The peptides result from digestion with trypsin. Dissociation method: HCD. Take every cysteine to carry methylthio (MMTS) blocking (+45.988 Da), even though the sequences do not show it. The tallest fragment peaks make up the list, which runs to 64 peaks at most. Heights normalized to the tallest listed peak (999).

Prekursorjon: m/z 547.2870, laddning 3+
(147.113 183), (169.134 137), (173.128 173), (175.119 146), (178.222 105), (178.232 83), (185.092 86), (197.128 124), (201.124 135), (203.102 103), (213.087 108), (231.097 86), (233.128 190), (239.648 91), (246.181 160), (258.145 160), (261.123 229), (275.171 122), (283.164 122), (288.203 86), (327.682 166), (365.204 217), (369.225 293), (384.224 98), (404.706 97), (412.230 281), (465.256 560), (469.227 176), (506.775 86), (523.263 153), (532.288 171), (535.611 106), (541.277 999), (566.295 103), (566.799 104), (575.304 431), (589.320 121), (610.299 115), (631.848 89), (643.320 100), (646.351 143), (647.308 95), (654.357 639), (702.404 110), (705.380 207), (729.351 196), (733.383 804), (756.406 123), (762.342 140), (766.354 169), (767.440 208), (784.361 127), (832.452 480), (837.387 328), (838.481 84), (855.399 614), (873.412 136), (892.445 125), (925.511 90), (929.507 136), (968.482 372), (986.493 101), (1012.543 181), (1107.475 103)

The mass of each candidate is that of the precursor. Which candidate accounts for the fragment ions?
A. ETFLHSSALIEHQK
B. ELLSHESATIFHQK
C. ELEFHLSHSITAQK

A (ETFLHSSALIEHQK).

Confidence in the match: 0.99
Peak labels: 541.28 [y4], 654.36 [y5], 855.40 [b8-H2O], 575.30 [y10++], 968.48 [b9-H2O], 412.23 [y3], 767.44 [y6], 705.38 [y12++], 147.11 [y1], 1012.54 [y9], 327.68 [y5++], 258.15 [y2-NH3], 523.26 [y4-H2O], 873.41 [b8], 784.36 [b7-H2O], 275.17 [y2], 610.30 [b5-H2O], 213.09 [b2-H2O], 566.80 [y10-H2O++ 13C], 566.30 [y10-H2O++], 203.10 [a2], 986.49 [b9], 384.22 [y6++], 925.51 [y8], 631.85 [y11++], 231.10 [b2], 506.78 [y9++], 838.48 [y7]